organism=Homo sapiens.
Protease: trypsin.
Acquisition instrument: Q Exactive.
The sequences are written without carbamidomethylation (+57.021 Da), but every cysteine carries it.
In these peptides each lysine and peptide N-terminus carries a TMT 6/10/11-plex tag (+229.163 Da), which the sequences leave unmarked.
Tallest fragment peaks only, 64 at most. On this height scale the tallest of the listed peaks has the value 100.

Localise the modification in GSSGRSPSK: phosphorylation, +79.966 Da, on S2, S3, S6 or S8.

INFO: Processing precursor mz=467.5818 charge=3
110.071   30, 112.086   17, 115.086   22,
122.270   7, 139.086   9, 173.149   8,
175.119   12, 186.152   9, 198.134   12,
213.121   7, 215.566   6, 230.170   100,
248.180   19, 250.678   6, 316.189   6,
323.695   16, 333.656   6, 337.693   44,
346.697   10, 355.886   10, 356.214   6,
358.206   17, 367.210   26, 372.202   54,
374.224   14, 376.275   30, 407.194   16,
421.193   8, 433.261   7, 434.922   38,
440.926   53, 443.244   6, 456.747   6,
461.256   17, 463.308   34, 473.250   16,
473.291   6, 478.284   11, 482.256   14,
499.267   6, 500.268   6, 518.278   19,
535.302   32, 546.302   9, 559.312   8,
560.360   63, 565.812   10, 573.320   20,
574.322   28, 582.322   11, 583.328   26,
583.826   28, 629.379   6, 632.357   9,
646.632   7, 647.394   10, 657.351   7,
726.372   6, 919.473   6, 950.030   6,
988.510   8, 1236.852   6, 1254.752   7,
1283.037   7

It sits on S6: GSSGRS[Phospho]PSK. Ion(s) b6^2 at 421.193, y2 at 463.308 and y3 at 560.360: match for S6, no match for S8. b5^2 at 337.693, b3 at 461.256 and b4 at 518.278 will fit S6 but will not fit S3. The site that agrees with b5^2 at 337.693, b3 at 461.256 and b4 at 518.278 is S6 and not S2.

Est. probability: 99%
Fragment matches:
112.086 → Imm-R-17
230.170 → tag ion
337.693 → b5^2
356.214 → b2-18
372.202 → b6-98^2
374.224 → b2
376.275 → y1
421.193 → b6^2
433.261 → a3
434.922 → precursor-98^3
443.244 → b3-18
461.256 → b3
463.308 → y2
500.268 → b4-18
518.278 → b4
560.360 → y3
629.379 → y4-98
657.351 → b5-17